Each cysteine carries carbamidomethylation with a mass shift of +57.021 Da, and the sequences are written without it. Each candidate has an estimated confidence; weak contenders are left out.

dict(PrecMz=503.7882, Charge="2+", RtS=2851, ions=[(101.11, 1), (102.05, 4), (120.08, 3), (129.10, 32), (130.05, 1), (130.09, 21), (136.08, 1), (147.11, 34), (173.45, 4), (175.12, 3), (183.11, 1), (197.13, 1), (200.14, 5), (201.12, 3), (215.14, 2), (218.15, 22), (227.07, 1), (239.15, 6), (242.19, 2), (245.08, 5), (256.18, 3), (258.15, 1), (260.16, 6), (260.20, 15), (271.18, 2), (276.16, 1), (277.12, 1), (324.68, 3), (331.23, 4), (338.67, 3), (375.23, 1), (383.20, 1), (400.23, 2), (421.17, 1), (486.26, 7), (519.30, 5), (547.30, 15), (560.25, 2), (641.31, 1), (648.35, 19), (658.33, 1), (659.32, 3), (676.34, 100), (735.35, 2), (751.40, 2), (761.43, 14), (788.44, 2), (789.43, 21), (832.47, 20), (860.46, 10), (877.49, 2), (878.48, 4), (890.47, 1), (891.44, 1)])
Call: VRGSFEIAK (prob. 99%)
Modifications: none
Formula: C45H75N13O13
Theoretical neutral mass: 1005.5607 Da
Protein: Leucine--tRNA ligase (leuS, Q8RIQ3)
Protein positions: 807-815
Protein's organism: Fusobacterium nucleatum
Observed mass: 1005.562 Da
Interpreted peaks:
imm K 101.11
imm E 102.05
imm F 120.08
y1-18 129.10
y1-17 130.09
y1 147.11
y2-18 200.14
y2-17 201.12
y2 218.15
b2-17 239.15
b2 256.18
int. FE 277.12
y3 331.23
b6^2 338.67
b4-17 383.20
b4 400.23
int. GSFE 421.17
a5 519.30
b5 547.30
a6 648.35
b6-18 658.33
b6-17 659.32
b6 676.34
y7 751.40
a7 761.43
b7 789.43
a8 832.47
b8 860.46
y8-17 890.47

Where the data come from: Species: Fusobacterium nucleatum subsp. nucleatum ATCC 23726. The sample: strain: ATCC 23726; material: cells; genome: NZ_CP028109.1. Protein cleavage by trypsin. Recorded with HCD fragmentation (instrument: Orbitrap Fusion).